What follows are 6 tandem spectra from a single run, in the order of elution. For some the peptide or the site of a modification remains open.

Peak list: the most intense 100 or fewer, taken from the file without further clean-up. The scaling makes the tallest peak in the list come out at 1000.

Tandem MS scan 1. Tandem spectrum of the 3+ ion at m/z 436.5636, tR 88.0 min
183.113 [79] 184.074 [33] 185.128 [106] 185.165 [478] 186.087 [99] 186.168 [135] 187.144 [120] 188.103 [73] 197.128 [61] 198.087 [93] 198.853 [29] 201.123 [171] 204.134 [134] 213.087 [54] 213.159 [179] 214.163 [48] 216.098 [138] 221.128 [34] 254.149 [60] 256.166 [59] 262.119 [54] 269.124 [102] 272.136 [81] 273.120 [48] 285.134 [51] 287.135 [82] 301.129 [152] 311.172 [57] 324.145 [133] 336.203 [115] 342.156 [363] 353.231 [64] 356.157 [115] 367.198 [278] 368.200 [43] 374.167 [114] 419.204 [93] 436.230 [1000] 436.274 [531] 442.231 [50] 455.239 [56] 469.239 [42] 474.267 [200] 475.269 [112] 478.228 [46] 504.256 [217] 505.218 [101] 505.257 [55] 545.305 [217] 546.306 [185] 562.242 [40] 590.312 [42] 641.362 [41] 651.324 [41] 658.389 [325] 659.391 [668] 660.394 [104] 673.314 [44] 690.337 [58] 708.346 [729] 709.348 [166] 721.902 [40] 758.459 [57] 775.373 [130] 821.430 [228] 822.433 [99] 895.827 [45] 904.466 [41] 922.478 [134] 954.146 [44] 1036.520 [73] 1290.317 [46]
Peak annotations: 204.134 (y2 +GK), 367.198 (y3 +Y), 504.256 (y4 +H), 651.324 (y5 +F), 708.346 (y6 +G), 821.430 (y7 +I), 922.478 (y8 +T), 1036.520 (y9 +N), 201.123 (b2 +IS), 904.466 (y8-H2O), 183.113 (b2-H2O), 254.149 (b3-H2O), 469.239 (b5-H2O), 269.124 (int. ANT-H2O), 273.120 (int. SAN), 287.135 (int. ANT), 342.156 (int. GFH), 374.167 (int. SANT), 455.239 (int. IGFH), 505.218 (int. GFHY), 368.200 (y3 iso1), 505.257 (y4 iso1), 709.348 (y6 iso1), 822.433 (y7 iso1)
Proposed peptide: ISANTIGFHYGK (prob. 0.99)
Cleavages seen: 9 of 11
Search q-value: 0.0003
From protein: Superoxide dismutase (sodB, Q8KD44)
Protein positions: 19-30
Organism: Chlorobaculum tepidum

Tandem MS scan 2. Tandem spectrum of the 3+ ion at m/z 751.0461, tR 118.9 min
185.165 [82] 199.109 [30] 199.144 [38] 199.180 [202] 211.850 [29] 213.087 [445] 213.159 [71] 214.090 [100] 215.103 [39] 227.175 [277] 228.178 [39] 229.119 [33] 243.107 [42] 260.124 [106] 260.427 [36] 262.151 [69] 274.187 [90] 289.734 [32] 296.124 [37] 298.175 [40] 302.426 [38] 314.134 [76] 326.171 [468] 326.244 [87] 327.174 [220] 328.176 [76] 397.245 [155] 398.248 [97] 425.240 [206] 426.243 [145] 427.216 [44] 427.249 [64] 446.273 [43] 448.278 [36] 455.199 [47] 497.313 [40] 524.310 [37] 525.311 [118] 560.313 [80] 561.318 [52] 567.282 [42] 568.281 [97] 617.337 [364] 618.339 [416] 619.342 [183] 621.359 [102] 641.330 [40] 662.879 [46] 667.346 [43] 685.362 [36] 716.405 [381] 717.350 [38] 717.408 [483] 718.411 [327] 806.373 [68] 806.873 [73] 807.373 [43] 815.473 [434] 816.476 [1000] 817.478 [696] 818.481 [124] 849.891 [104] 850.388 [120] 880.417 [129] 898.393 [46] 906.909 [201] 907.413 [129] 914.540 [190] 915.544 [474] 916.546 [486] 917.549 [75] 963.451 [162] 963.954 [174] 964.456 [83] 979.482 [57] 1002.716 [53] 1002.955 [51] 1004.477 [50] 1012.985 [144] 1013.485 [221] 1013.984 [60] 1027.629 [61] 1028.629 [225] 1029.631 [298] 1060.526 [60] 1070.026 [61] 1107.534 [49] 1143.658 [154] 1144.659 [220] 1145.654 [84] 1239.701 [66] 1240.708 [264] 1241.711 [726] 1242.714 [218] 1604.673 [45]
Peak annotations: -
Proposed peptide: not identified

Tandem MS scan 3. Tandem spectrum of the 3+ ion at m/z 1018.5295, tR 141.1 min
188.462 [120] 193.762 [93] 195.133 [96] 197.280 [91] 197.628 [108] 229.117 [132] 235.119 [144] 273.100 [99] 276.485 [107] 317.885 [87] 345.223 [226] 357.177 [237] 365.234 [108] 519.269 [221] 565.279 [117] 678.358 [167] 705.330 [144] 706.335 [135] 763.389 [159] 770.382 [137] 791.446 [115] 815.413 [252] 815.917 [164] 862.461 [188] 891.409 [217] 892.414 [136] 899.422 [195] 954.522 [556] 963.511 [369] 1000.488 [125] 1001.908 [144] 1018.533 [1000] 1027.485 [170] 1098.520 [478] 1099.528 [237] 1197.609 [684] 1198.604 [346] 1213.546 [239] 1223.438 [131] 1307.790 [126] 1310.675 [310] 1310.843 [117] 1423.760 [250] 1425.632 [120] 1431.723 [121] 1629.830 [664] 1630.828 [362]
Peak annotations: 345.223 (y3 +GIR), 763.389 (y7), 862.461 (y8 +V), 963.511 (y9 +T), 1431.723 (y13), 1629.830 (y15 +PT), 815.413 (y15++), 229.117 (b2 +VE), 357.177 (b3 +Q), 770.382 (b6 +LYH), 899.422 (b7 +E), 1027.485 (b8 +Q), 1098.520 (b9 +A), 1310.675 (b11 +VL), 1423.760 (b12 +I), 235.119 (int. PH), 815.917 (y15++ iso1), 1099.528 (b9 iso1), 1630.828 (y15 iso1)
Proposed peptide: VEQLYHEQAVLIPTFSPHTVSTTEGIR at M+1 (prob. 0.99)
Cleavages seen: 13 of 26
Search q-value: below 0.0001
From protein: Calcium/calmodulin-dependent protein kinase II association-domain domain-containing protein (CT1354, Q8KCQ9)
Protein positions: 33-59
Organism: Chlorobaculum tepidum

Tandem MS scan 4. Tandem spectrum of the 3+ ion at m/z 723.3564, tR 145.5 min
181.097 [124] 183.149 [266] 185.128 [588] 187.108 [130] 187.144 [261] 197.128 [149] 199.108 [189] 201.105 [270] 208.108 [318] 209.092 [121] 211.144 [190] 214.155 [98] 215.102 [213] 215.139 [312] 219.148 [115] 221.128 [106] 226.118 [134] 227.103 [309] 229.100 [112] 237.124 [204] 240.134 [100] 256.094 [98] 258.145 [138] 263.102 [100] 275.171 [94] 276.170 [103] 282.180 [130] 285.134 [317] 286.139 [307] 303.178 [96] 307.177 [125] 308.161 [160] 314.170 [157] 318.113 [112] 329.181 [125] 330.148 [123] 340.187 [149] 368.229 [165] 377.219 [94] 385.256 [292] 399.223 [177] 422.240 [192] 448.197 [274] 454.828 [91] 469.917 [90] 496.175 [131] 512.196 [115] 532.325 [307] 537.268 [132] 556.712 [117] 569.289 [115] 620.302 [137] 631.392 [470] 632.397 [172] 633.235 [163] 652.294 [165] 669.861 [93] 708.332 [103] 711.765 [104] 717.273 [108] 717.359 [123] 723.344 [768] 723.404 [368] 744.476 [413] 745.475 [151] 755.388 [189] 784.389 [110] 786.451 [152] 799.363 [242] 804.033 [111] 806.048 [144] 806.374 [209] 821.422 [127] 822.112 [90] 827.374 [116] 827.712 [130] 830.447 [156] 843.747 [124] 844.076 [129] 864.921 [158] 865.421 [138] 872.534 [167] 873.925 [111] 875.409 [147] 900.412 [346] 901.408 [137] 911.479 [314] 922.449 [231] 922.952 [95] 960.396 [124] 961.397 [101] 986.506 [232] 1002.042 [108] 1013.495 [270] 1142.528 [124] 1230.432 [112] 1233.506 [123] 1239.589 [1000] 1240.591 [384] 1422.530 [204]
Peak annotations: 275.171 (y2 +QK), 537.268 (y4 +DF), 652.294 (y5 +D), 799.363 (y6 +F), 900.412 (y7 +T), 1013.495 (y8 +I), 1142.528 (y9 +E), 1239.589 (y10 +P), 620.302 (y10++), 922.449 (y15++), 226.118 (b2 +QP), 422.240 (b4 +VP), 873.925 (b15++), 258.145 (y2-NH3), 208.108 (b2-H2O), 209.092 (b2-NH3), 307.177 (b3-H2O), 308.161 (b3-NH3), 911.479 (b8-H2O), 569.289 (b10-H2O++), 864.921 (b15-H2O++), 717.359 (precursor-H2O+++), 330.148 (int. PMT), 340.187 (int. PEI), 377.219 (int. TFK), 865.421 (b15-H2O++ iso1), 901.408 (y7 iso1), 922.952 (y15++ iso1), 1240.591 (y10 iso1)
Proposed peptide: QPVPMTFKPEITFDDFQK (prob. 0.90)
Cleavages seen: 12 of 17
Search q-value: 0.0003
From protein: Methionine--tRNA ligase (metG, P59077)
Protein positions: 588-605
Organism: Chlorobaculum tepidum

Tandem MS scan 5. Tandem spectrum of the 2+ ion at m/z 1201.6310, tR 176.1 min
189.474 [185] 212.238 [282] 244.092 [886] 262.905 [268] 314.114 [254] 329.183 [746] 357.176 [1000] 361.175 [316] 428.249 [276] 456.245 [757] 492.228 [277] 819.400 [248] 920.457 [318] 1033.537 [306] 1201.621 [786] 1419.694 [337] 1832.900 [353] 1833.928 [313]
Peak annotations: 819.400 (y7), 920.457 (y8 +T), 1033.537 (y9 +L), 1419.694 (y12 +AEW), 1832.900 (y16), 244.092 (b3 +GAD), 357.176 (b4 +L), 456.245 (b5 +V), 329.183 (a4), 428.249 (a5)
Proposed peptide: GADLVIGDIKAEWLTETEEALK at M+1 (prob. 0.90)
Cleavages seen: 8 of 21
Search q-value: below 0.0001
From protein: 3-oxoacyl-[acyl-carrier-protein] reductase (fabG, Q8KAP0)
Protein positions: 28-49
Organism: Chlorobaculum tepidum

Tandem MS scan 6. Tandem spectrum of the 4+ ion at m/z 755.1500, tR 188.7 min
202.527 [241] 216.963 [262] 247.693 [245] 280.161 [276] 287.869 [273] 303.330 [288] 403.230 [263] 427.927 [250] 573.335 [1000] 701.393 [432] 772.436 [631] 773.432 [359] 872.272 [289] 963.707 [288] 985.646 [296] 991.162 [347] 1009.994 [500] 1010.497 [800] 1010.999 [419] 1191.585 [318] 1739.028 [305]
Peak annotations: 403.230 (y3 +IDR), 573.335 (y5 +GI), 701.393 (y6 +Q), 772.436 (y7 +A), 1009.994 (b18++), 1010.497 (b18++ iso1), 1010.999 (b18++ iso2)
Proposed peptide: SWNFKEQAAEALKLTADDLLAQGIIDR at M+1 (prob. 0.60)

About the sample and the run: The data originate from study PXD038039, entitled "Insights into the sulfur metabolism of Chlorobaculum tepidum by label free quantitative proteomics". Sample: Chlorobaculum tepidum TLS. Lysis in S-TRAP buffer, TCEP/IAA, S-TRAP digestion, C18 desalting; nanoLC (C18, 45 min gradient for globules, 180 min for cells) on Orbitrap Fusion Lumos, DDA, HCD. The sample: material: whole cell lysate; time: 40 hours post incubation. Digestion of the proteins employed trypsin. Fragmented using HCD.